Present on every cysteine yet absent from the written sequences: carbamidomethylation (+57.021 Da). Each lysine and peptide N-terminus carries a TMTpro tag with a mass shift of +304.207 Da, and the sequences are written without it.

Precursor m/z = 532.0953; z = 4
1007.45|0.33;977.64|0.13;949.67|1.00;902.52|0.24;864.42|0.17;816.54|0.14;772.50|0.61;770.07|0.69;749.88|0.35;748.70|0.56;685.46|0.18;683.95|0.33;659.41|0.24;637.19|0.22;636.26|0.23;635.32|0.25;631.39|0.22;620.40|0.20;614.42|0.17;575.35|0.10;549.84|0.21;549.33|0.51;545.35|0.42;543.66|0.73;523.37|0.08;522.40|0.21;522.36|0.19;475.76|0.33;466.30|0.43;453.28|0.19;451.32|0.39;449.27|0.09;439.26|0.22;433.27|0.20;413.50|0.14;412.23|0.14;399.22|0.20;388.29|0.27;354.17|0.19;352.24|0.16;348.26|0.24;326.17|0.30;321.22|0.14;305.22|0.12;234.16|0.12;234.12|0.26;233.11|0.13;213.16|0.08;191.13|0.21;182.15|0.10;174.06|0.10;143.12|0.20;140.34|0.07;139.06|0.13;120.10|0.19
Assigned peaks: y1 +K 451.32, y2 +A 522.36, y3 +H 659.41, y4 +L 772.50, y7 2+ +PDL 549.33, b5 816.54, b3-H2O 614.42, b4-H2O 685.46
Putative peptide: LLTALVLPDLLHAK (confidence 90%)
Elemental formula: C88[13C]14H175N19[15N]4O24
Precursor mass error: -0.5 ppm
Share of listed intensity explained: 17%
Protein match: Diacylglycerol kinase theta (DGKQ, P52824)
Location: 568-581
Neutral mass: 2124.352 Da
Residues whose order the peaks leave open: L1-L5, V6-L7, P8-L10

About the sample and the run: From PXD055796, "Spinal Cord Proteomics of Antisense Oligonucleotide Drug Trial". The sample comes from Homo sapiens. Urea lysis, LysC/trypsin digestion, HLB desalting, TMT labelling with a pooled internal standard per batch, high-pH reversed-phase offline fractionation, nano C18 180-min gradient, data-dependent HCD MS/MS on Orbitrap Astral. Sample details: run type: fraction series; material: spinal cord tissue; extract: high-pH reversed-phase peptide fraction; fraction: 62. The protease used was trypsin. Acquired on Orbitrap Astral with HCD.